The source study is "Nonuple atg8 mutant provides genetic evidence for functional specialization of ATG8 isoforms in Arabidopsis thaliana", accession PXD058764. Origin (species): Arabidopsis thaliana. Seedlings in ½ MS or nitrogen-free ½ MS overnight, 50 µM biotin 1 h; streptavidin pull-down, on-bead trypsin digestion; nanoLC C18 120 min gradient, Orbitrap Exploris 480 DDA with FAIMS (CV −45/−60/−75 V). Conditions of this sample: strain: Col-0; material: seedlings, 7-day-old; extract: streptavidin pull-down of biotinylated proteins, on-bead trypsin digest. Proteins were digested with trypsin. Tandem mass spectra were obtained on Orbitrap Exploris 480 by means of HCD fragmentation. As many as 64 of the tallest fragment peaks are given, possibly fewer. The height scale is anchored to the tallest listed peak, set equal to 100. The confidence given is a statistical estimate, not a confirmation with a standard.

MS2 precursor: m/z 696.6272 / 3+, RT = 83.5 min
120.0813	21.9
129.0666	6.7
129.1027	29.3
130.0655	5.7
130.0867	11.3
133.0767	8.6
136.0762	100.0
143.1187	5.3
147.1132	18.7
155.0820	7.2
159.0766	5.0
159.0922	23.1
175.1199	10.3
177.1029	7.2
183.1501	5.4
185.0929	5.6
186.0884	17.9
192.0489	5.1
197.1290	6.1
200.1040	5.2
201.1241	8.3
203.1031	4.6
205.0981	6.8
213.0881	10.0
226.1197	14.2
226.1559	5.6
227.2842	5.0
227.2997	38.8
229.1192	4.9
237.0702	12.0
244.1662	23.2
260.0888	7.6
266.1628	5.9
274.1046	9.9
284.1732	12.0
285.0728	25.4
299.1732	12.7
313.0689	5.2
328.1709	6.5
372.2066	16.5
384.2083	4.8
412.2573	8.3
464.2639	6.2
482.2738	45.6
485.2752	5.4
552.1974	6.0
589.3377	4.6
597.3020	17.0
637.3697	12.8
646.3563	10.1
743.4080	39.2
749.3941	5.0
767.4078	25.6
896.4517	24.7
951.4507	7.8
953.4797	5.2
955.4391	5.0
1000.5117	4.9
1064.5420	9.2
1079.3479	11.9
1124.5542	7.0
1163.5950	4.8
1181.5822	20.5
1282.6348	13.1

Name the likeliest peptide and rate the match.
1) YC(+45.99)DGSSFTGDIEAVDPTHK (prob. 99%)

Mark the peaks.
120.0813  Imm-F
129.1027  y1-H2O
130.0867  y1-NH3
136.0762  Imm-Y
147.1132  y1
159.0766  internal TG
185.0929  internal DP-CO
201.1241  internal DI-CO
213.0881  internal DP
229.1192  internal DI
260.0888  internal DGS
266.1628  y2-H2O
274.1046  internal TGD
284.1732  y2
285.0728  a2
313.0689  b2
384.2083  y7²⁺
464.2639  y4-H2O
482.2738  y4
597.3020  y5
749.3941  y7-H2O
767.4078  y7
896.4517  y8
1079.3479  b10
1124.5542  y10
1181.5822  y11
1282.6348  y12

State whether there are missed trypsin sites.
Count: 0.

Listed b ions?
b2 and b10.

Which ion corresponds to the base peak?
That's Imm-Y at m/z 136.0762, in other words the immonium ion of tyrosine.

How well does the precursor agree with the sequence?
The calculated m/z is 696.6277, so the error is -0.7 ppm.